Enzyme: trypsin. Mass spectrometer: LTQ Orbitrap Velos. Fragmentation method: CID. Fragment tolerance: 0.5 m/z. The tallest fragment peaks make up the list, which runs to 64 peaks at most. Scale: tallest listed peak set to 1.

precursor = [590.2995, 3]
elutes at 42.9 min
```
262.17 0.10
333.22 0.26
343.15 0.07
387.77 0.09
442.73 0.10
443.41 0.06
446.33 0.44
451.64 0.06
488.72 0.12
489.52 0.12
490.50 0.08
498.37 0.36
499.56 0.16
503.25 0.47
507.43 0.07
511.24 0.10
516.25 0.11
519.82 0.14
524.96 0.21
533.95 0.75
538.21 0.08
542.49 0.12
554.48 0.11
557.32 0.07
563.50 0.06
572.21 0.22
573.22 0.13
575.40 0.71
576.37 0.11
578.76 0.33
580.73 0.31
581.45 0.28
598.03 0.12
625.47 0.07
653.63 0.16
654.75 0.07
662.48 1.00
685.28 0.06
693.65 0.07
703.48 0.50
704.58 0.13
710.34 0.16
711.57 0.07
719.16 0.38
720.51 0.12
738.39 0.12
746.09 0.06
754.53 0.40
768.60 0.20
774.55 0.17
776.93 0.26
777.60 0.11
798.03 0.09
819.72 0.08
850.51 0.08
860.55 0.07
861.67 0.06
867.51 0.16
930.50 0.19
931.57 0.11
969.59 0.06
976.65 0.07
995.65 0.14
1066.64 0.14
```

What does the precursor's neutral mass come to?
The neutral mass is 1767.877 Da, from (m/z − 1.00728) × 3.

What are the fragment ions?
y2 (262.17) | y3 (333.22) | y7++ (387.77) | y4 (446.33) | b9-H2O++ (489.52) | b9++ (498.37) | y9-H2O++ (507.43) | y9++ (516.25) | b10-H2O++ (524.96) | b10++ (533.95) | b5 (538.21) | y5 (575.40) | y5 isotope (576.37) | b11++ (598.03) | b12-H2O++ (653.63) | b12++ (662.48) | y6 (703.48) | y6 isotope (704.58) | b13++ (719.16) | y13++ or b7-H2O (720.51) | b7 (738.39) | b14++ (754.53) | y7 (774.55) | y14++ (776.93) | b15++ (798.03) | b8 (867.51) | b9 (995.65) | b10 (1066.64)

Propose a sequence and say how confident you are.
SEIAHTVEQAQEIASR
Assignment confidence: very strong, 99%